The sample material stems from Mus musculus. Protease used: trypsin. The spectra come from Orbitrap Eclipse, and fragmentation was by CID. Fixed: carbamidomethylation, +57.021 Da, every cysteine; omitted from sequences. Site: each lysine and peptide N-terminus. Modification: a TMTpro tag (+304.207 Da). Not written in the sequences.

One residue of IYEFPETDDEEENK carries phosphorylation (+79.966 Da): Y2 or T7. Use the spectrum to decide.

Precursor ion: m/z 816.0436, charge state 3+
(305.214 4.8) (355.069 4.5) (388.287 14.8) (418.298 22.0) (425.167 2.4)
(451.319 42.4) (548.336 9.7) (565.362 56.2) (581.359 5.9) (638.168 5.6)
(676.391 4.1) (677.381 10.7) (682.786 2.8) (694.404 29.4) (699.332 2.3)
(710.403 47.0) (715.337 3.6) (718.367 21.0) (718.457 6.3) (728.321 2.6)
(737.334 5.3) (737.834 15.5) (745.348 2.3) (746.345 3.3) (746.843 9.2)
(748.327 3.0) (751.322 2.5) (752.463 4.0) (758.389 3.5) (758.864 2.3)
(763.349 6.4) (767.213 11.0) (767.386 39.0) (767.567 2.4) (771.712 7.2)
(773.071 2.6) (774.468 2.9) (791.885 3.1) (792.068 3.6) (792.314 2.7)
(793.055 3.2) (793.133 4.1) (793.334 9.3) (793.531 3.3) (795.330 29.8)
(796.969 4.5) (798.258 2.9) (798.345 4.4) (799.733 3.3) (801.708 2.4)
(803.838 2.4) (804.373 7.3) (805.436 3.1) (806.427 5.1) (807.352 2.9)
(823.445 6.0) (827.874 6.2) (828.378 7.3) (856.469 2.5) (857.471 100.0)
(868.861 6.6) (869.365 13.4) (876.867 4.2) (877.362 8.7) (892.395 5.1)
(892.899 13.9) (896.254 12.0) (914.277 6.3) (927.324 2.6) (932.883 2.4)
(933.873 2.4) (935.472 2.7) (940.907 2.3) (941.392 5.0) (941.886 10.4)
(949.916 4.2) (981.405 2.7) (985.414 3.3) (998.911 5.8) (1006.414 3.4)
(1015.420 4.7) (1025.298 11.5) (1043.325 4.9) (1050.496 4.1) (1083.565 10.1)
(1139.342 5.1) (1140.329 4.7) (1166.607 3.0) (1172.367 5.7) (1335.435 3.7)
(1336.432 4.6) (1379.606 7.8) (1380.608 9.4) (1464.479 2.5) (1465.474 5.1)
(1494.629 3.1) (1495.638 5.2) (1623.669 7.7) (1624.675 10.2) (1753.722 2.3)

On the basis of b3 at 710.403, y10^2 at 795.330 and b4 at 857.471, the site that fits is T7, not Y2. The peptide is IYEFPET[Phospho]DDEEENK, with the modification on T7.

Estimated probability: 99%
Matched peaks: 305.214 [intact tag] | 418.298 [b1] | 451.319 [y1] | 548.336 [y2-NH3] | 565.362 [y2] | 581.359 [b2] | 638.168 [PET[Phospho]DD internal] | 676.391 [y3-H2O] | 677.381 [y3-NH3] | 694.404 [y3] | 710.403 [b3] | 746.345 [y10-H3PO4^2] | 767.213 [PET[Phospho]DDE internal] | 795.330 [y10^2] | 805.436 [y4-H2O] | 806.427 [y4-NH3] | 823.445 [y4] | 857.471 [b4] | 868.861 [y11^2] | 869.365 [y11^2 isotope] | 1050.496 [y6-NH3] | 1083.565 [b6] | 1166.607 [b7-H3PO4] | 1379.606 [b8] | 1380.608 [b8 isotope] | 1494.629 [b9] | 1495.638 [b9 isotope] | 1623.669 [b10] | 1624.675 [b10 isotope]